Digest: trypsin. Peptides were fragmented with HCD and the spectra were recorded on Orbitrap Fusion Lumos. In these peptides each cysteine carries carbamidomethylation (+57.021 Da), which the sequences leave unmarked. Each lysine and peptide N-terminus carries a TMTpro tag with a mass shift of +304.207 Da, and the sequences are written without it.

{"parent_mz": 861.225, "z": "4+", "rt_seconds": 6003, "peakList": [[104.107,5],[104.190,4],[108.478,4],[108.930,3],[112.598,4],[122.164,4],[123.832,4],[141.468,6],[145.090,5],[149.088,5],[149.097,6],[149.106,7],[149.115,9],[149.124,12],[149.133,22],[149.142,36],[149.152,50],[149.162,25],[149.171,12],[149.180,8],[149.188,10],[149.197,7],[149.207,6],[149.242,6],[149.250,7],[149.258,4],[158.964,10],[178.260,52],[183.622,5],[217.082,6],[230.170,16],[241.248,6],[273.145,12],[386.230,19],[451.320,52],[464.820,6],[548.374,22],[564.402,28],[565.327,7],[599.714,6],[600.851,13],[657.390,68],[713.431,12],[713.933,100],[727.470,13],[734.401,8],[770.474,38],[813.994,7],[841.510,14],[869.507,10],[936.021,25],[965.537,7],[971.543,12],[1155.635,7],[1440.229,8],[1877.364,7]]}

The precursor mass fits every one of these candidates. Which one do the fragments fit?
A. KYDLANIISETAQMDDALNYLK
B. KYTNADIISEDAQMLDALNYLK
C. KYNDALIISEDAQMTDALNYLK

Choice C (KYNDALIISEDAQMTDALNYLK).

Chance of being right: 99%
Ion assignments: 217.082: internal-SE; 451.320: y1; 564.402: y2; 565.327: b4^2+; 600.851: b5^2+; 657.390: b6^2+; 713.933: b7^2+; 727.470: y3; 770.474: b8^2+; 813.994: b9^2+; 841.510: y4; 869.507: b10-H2O^2+; 936.021: b11^2+; 971.543: b12^2+